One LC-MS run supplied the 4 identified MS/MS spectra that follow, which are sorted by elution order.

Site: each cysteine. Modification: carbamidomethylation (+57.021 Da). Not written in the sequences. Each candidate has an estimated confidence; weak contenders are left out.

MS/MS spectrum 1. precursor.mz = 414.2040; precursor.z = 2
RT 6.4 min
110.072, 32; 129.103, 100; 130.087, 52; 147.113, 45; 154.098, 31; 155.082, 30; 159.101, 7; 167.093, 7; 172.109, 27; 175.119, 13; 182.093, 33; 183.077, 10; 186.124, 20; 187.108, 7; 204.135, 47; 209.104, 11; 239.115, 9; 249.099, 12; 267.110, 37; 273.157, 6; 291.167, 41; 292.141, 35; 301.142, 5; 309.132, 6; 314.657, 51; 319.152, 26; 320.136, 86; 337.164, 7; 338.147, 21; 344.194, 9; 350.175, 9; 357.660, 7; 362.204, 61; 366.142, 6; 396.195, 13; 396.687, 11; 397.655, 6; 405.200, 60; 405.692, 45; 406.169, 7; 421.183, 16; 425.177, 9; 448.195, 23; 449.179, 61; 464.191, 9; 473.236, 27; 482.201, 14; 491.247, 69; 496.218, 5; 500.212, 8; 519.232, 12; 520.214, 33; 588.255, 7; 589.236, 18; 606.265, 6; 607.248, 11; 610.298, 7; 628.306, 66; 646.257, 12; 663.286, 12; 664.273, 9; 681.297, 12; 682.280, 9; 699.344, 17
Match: QAHEASGK
P(correct): 0.99
Precursor mass error: +0.1 ppm; Matched intensity: 81%; Neutral mass: 826.393 Da; Order not shown by the fragments: none
Annotation:
110.072, 32 imm H; 129.103, 100 y1-H2O+; 130.087, 52 y1-NH3+; 147.113, 45 y1+; 154.098, 31 ?; 155.082, 30 ?; 159.101, 7 ?; 167.093, 7 ?; 172.109, 27 a2+; 175.119, 13 ?; 182.093, 33 b2-H2O+; 183.077, 10 b2-NH3+; 186.124, 20 y2-H2O+; 187.108, 7 y2-NH3+; 204.135, 47 y2+; 209.104, 11 AH internal; 239.115, 9 HE-CO internal; 249.099, 12 HE-H2O internal; 267.110, 37 HE internal; 273.157, 6 y3-H2O+; 291.167, 41 y3+; 292.141, 35 ?; 301.142, 5 ?; 309.132, 6 ?; 314.657, 51 y6++; 319.152, 26 b3-H2O+; 320.136, 86 b3-NH3+; 337.164, 7 b3+; 338.147, 21 AHE internal; 344.194, 9 y4-H2O+; 350.175, 9 y7++; 357.660, 7 ?; 362.204, 61 y4+; 366.142, 6 ?; 396.195, 13 ?; 396.687, 11 ?; 397.655, 6 ?; 405.200, 60 prec-H2O++; 405.692, 45 prec-NH3++; 406.169, 7 ?; 421.183, 16 ?; 425.177, 9 HEAS internal; 448.195, 23 b4-H2O+; 449.179, 61 b4-NH3+; 464.191, 9 ?; 473.236, 27 y5-H2O+; 482.201, 14 ?; 491.247, 69 y5+; 496.218, 5 ?; 500.212, 8 ?; 519.232, 12 b5-H2O+; 520.214, 33 b5-NH3+; 588.255, 7 ?; 589.236, 18 ?; 606.265, 6 b6-H2O+; 607.248, 11 b6-NH3+; 610.298, 7 y6-H2O+; 628.306, 66 y6+; 646.257, 12 ?; 663.286, 12 b7-H2O+; 664.273, 9 b7-NH3+; 681.297, 12 b7+; 682.280, 9 ?; 699.344, 17 y7+

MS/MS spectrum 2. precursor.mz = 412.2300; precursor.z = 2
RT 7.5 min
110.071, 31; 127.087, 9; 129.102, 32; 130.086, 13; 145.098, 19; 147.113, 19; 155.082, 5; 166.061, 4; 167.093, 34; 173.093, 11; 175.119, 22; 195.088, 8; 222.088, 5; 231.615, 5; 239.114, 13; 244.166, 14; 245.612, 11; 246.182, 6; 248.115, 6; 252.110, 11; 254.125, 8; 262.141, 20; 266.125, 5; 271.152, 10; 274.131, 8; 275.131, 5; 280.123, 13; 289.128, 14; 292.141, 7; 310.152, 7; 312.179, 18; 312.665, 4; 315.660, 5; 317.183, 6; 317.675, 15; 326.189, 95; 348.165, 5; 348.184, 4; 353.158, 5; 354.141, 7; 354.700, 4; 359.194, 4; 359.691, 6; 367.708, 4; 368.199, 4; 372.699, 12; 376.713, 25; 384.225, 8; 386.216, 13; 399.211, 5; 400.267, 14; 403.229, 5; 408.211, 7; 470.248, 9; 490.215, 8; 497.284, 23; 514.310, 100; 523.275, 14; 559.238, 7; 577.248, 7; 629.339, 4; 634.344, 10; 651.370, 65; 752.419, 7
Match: ATHNRPK
P(correct): 0.99
Precursor mass error: -0.7 ppm; Matched intensity: 63%; Neutral mass: 822.445 Da; Order not shown by the fragments: none
Annotation:
110.071, 31 imm H; 127.087, 9 ?; 129.102, 32 y1-H2O+; 130.086, 13 y1-NH3+; 145.098, 19 a2+; 147.113, 19 y1+; 155.082, 5 b2-H2O+; 166.061, 4 ?; 167.093, 34 ?; 173.093, 11 b2+; 175.119, 22 ?; 195.088, 8 ?; 222.088, 5 ?; 231.615, 5 ?; 239.114, 13 TH internal; 244.166, 14 y2+; 245.612, 11 ?; 246.182, 6 ?; 248.115, 6 ?; 252.110, 11 HN internal; 254.125, 8 ?; 262.141, 20 ?; 266.125, 5 ?; 271.152, 10 NR internal; 274.131, 8 ?; 275.131, 5 ?; 280.123, 13 ?; 289.128, 14 ?; 292.141, 7 b3-H2O+; 310.152, 7 b3+; 312.179, 18 ?; 312.665, 4 ?; 315.660, 5 ?; 317.183, 6 ?; 317.675, 15 y5-NH3++; 326.189, 95 y5++; 348.165, 5 ?; 348.184, 4 ?; 353.158, 5 THN internal; 354.141, 7 ?; 354.700, 4 ?; 359.194, 4 ?; 359.691, 6 ?; 367.708, 4 y6-H2O++; 368.199, 4 y6-NH3++; 372.699, 12 ?; 376.713, 25 y6++; 384.225, 8 ?; 386.216, 13 ?; 399.211, 5 ?; 400.267, 14 y3+; 403.229, 5 prec-H2O++; 408.211, 7 HNR internal; 470.248, 9 ?; 490.215, 8 ?; 497.284, 23 y4-NH3+; 514.310, 100 y4+; 523.275, 14 ?; 559.238, 7 ?; 577.248, 7 ?; 629.339, 4 ?; 634.344, 10 y5-NH3+; 651.370, 65 y5+; 752.419, 7 y6+

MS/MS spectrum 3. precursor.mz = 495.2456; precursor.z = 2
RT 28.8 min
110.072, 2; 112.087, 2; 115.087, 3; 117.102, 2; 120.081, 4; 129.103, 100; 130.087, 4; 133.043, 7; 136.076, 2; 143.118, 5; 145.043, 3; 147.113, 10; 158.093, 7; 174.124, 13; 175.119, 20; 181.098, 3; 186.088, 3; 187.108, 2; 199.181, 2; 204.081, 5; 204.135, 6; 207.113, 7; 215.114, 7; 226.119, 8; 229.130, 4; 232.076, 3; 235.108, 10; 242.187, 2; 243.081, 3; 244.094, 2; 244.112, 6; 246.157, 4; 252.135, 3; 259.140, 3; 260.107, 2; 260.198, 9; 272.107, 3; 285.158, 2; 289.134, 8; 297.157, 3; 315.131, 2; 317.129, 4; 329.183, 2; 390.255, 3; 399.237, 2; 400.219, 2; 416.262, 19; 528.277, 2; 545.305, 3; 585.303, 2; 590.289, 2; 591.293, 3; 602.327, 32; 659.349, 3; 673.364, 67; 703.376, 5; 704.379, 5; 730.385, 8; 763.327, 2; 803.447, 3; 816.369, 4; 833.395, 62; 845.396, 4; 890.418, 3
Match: [+43.0058]-ICAGEGLAR
P(correct): 0.99
Precursor mass error: +0.6 ppm; Matched intensity: 67%; Neutral mass: 988.477 Da; Order not shown by the fragments: G6-L7
Annotation:
110.072, 2 ?; 112.087, 2 imm R-NH3; 115.087, 3 ?; 117.102, 2 ?; 120.081, 4 ?; 129.103, 100 a1+; 130.087, 4 ?; 133.043, 7 imm C(cam); 136.076, 2 ?; 143.118, 5 ?; 145.043, 3 ?; 147.113, 10 ?; 158.093, 7 y1-NH3+; 174.124, 13 ?; 175.119, 20 y1+; 181.098, 3 ?; 186.088, 3 ?; 187.108, 2 ?; 199.181, 2 ?; 204.081, 5 CA-CO internal; 204.135, 6 ?; 207.113, 7 ?; 215.114, 7 ?; 226.119, 8 ?; 229.130, 4 y2-NH3+; 232.076, 3 CA internal; 235.108, 10 ?; 242.187, 2 ?; 243.081, 3 ?; 244.094, 2 GEG internal; 244.112, 6 ?; 246.157, 4 y2+; 252.135, 3 ?; 259.140, 3 ?; 260.107, 2 ?; 260.198, 9 ?; 272.107, 3 ?; 285.158, 2 ?; 289.134, 8 a2+; 297.157, 3 ?; 315.131, 2 AGEG internal; 317.129, 4 b2+; 329.183, 2 ?; 390.255, 3 ?; 399.237, 2 y4-NH3+; 400.219, 2 ?; 416.262, 19 y4+; 528.277, 2 y5-NH3+; 545.305, 3 y5+; 585.303, 2 y6-NH3+; 590.289, 2 ?; 591.293, 3 ?; 602.327, 32 y6+; 659.349, 3 ?; 673.364, 67 y7+; 703.376, 5 ?; 704.379, 5 ?; 730.385, 8 ?; 763.327, 2 ?; 803.447, 3 ?; 816.369, 4 y8-NH3+; 833.395, 62 y8+; 845.396, 4 ?; 890.418, 3 ?

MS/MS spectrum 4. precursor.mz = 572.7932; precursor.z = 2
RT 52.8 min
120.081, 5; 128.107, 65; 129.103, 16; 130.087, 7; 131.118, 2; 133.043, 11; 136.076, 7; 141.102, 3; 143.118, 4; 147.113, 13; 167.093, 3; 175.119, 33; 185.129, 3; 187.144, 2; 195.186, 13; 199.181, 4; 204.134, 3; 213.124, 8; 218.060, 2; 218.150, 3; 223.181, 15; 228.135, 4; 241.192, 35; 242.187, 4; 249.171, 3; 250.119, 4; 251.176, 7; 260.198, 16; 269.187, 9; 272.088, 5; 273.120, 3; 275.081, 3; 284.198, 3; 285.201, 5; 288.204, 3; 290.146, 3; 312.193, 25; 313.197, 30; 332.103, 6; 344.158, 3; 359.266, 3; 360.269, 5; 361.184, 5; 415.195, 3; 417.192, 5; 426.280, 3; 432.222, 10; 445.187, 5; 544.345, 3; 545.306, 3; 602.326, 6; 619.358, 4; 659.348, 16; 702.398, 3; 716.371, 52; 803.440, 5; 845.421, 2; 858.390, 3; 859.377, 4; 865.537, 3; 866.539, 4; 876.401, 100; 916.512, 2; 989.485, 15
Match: [+42.0106]-LLCGGGIAADR
P(correct): 0.99
Precursor mass error: +1.1 ppm; Matched intensity: 61%; Neutral mass: 1143.572 Da; Order not shown by the fragments: none
Annotation:
120.081, 5 ?; 128.107, 65 a1+; 129.103, 16 ?; 130.087, 7 ?; 131.118, 2 ?; 133.043, 11 imm C(cam); 136.076, 7 ?; 141.102, 3 ?; 143.118, 4 ?; 147.113, 13 ?; 167.093, 3 ?; 175.119, 33 y1+; 185.129, 3 IA internal; 187.144, 2 ?; 195.186, 13 ?; 199.181, 4 ?; 204.134, 3 ?; 213.124, 8 ?; 218.060, 2 CG internal; 218.150, 3 ?; 223.181, 15 ?; 228.135, 4 GGI internal; 241.192, 35 a2+; 242.187, 4 ?; 249.171, 3 ?; 250.119, 4 ?; 251.176, 7 b2-H2O+; 260.198, 16 ?; 269.187, 9 b2+; 272.088, 5 ?; 273.120, 3 y2-NH3+; 275.081, 3 CGG internal; 284.198, 3 ?; 285.201, 5 ?; 288.204, 3 ?; 290.146, 3 y2+; 312.193, 25 ?; 313.197, 30 ?; 332.103, 6 CGGG internal; 344.158, 3 y3-NH3+; 359.266, 3 ?; 360.269, 5 ?; 361.184, 5 y3+; 415.195, 3 y4-NH3+; 417.192, 5 ?; 426.280, 3 ?; 432.222, 10 y4+; 445.187, 5 ?; 544.345, 3 ?; 545.306, 3 y5+; 602.326, 6 y6+; 619.358, 4 ?; 659.348, 16 y7+; 702.398, 3 ?; 716.371, 52 y8+; 803.440, 5 ?; 845.421, 2 ?; 858.390, 3 y9-H2O+; 859.377, 4 y9-NH3+; 865.537, 3 ?; 866.539, 4 ?; 876.401, 100 y9+; 916.512, 2 ?; 989.485, 15 y10+

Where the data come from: Sample source (organism): Homo sapiens. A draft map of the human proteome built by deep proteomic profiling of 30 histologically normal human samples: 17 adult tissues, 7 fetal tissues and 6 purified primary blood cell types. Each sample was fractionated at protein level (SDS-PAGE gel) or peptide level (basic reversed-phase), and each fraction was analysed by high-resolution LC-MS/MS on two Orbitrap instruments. Sample conditions: clinical group: histologically normal; time: adult; material: liver; extract: SDS-PAGE gel protein fractionation; method: gel fractionation, LTQ Orbitrap Elite; fraction: 11. Proteins were subjected to digestion with trypsin. Fragmentation used: HCD.